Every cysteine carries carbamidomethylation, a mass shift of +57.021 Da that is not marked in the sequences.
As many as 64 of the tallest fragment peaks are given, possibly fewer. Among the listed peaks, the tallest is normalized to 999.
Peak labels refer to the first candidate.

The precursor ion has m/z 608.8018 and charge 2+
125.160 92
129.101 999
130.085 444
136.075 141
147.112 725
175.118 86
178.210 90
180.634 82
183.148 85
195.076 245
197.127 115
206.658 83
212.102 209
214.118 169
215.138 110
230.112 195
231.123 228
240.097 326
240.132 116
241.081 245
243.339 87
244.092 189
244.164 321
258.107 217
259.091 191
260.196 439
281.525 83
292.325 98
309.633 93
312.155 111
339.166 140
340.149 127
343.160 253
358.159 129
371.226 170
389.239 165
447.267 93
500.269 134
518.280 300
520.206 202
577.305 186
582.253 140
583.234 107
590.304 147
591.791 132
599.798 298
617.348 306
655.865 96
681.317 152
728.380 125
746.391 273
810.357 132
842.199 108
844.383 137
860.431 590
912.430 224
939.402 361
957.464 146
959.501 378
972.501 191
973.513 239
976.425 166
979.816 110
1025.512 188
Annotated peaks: y1+ +K = 147.112, y2+ +I = 260.196, y3+ +E = 389.239, y4+ +E = 518.280, y5+ +V = 617.348, y6+ +E = 746.391, y7+ +N = 860.431, y8+ +V = 959.501, b2+ +QE = 258.107, y1-H2O+ = 129.101, y1-NH3+ = 130.085, y3-H2O+ = 371.226, y4-H2O+ = 500.269, y6-H2O+ = 728.380, b2-H2O+ = 240.097, b2-NH3+ = 241.081, b3-H2O+ = 339.166, b3-NH3+ = 340.149, b5-H2O+ = 582.253, b5-NH3+ = 583.234, b6-H2O+ = 681.317, b7-H2O+ = 810.357, b8-H2O+ = 939.402, a2+ = 230.112, parent-H2O++ = 599.798, internal VN = 214.118, internal NE = 244.092, internal EE = 259.091, internal EVN = 343.160, internal EVE = 358.159
Best match: QEVNEVEEIK (99%)
PTMs: none
Chemical formula: C51H85N13O21
Calculated mass: 1215.5983 Da
Intensity explained: 63%
Bonds covered: 8 of 9
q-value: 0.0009
From protein: DNA polymerase III subunit alpha (Fjoh_1310, A5FKC9)
Species: Flavobacterium johnsoniae
Termini: one end was not made by the enzyme

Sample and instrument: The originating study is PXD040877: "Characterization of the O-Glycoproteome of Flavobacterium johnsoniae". The sample material stems from Flavobacterium johnsoniae UW101. Conditions of this sample: strain: UW101; material: soluble fraction; extract: SDS-PAGE gel bands, trypsin digest. Cleavage enzyme: trypsin. The instrument was Orbitrap Fusion Lumos.